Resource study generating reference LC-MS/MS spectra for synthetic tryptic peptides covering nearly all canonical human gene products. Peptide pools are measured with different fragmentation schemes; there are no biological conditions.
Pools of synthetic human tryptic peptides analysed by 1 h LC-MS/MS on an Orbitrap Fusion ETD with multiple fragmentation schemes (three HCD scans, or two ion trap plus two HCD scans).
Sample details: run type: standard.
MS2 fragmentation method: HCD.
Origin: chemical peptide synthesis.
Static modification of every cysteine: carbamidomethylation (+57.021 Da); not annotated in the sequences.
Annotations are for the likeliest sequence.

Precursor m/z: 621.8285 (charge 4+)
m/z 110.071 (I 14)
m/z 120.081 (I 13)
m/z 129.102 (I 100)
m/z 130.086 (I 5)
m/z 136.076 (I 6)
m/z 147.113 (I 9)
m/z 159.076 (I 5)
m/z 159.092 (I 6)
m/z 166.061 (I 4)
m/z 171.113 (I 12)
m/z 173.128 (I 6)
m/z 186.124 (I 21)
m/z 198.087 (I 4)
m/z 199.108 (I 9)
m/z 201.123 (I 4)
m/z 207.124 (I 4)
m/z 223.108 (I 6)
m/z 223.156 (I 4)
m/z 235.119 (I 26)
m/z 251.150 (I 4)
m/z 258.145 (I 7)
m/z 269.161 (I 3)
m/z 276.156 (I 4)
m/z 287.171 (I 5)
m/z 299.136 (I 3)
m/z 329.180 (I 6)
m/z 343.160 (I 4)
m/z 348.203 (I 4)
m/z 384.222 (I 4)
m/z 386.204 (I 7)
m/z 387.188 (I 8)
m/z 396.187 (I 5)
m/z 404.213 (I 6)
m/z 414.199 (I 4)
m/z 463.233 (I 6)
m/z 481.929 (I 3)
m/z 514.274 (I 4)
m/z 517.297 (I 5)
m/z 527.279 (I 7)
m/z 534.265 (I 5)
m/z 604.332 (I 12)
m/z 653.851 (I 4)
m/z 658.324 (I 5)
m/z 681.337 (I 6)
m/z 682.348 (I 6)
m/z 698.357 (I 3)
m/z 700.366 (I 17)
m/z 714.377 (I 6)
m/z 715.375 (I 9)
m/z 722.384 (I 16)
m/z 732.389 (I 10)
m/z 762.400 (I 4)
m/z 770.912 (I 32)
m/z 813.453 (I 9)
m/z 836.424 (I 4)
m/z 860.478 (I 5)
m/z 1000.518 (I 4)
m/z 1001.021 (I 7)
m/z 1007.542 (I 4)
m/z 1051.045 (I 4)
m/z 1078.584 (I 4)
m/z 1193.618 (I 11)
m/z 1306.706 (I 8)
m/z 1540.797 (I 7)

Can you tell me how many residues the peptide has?
Number of residues: 23.

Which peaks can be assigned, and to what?
Imm-H at 110.07, Imm-F at 120.08, y1-H2O at 129.10, y1-NH3 at 130.09, y1 at 147.11, b2 at 159.08, int(PT-CO) at 171.11, int(SL-CO) at 173.13, int(GK) at 186.12, int(PT) at 199.11, int(SL) at 201.12, int(PH-CO) at 207.12, int(HI-CO) at 223.16, int(PH) at 235.12, int(HI) at 251.15, y2-H2O at 258.15, b3-H2O at 269.16, y2 at 276.16, b3 at 287.17, int(QSL) at 329.18, int(PTGS) at 343.16, int(PHI) at 348.20, b4 at 384.22, y3-H2O at 386.20, y3-NH3 at 387.19, y3 at 404.21, int(PTGSA) at 414.20, int(PHID) at 463.23, y12+++ at 481.93, y13+++ at 514.27, y4 at 517.30, int(PTGSAL) at 527.28, int(PHIDA) at 534.27, y5 at 604.33, y11++ at 653.85, int(PHIDAF) at 681.34, b8-H2O at 682.35, b8 at 700.37, y6-H2O at 714.38, y6-NH3 at 715.38, y12++ at 722.38, y6 at 732.39, y13-NH3++ at 762.40, y13++ at 770.91, b9 at 813.45, y14++ at 836.42, y7 at 860.48, y18++ at 1000.52, y18++ iso1 at 1001.02, y8 at 1007.54, y19++ at 1051.05, y9 at 1078.58, y10 at 1193.62, y11 at 1306.71, y13 at 1540.80

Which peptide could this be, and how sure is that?
TGKPTGSALMPHIDAFKQSLQEK (99%)

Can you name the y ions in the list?
y1, y2, y3, y4, y5, y6, y7, y8, y9, y10, y11, y12, y13, y14, y18 and y19.